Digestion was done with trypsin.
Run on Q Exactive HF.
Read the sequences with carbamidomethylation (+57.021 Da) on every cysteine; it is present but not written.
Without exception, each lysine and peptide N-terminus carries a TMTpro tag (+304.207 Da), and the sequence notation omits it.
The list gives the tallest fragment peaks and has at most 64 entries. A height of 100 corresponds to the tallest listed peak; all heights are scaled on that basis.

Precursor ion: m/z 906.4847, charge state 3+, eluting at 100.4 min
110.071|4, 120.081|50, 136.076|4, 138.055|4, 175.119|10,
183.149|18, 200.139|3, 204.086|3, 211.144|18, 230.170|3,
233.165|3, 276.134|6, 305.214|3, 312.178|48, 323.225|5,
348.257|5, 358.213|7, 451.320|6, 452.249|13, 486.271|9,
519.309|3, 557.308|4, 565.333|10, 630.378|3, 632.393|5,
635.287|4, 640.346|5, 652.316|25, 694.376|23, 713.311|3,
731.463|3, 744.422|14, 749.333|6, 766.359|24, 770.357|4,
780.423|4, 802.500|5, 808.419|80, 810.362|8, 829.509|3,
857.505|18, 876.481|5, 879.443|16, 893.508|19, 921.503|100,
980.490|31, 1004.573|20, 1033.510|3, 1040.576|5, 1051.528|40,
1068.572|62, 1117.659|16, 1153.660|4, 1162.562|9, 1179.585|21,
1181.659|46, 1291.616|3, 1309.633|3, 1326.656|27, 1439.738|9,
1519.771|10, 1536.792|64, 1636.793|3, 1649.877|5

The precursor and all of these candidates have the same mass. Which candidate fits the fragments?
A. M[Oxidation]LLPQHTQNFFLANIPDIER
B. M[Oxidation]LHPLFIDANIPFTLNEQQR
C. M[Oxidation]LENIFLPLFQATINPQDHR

Answer: C

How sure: firm
Matched peaks: Imm-H 110.071, Imm-F 120.081, y(1) 175.119, internal LP-CO 183.149, internal LP 211.144, internal FQ 276.134, tag ion 305.214, y(2) 312.178, internal FLP 358.213, b(1) 452.249, internal PLFQ 486.271, internal PLFQA 557.308, b(2) 565.333, b(3)-CH4SO 630.378, y(5)-NH3 635.287, y(5) 652.316, b(3) 694.376, b(4)-CH4SO 744.422, y(6)-NH3 749.333, y(6) 766.359, a(4) 780.423, b(4) 808.419, b(5)-CH4SO 857.505, y(7) 879.443, a(5) 893.508, b(5) 921.503, y(8) 980.490, b(6)-CH4SO 1004.573, y(9)-H2O 1033.510, a(6) 1040.576, y(9) 1051.528, b(6) 1068.572, b(7)-CH4SO 1117.659, a(7) 1153.660, y(10)-NH3 1162.562, y(10) 1179.585, b(7) 1181.659, y(11)-NH3 1309.633, y(11) 1326.656, y(12) 1439.738, y(13)-NH3 1519.771, y(13) 1536.792, y(14) 1649.877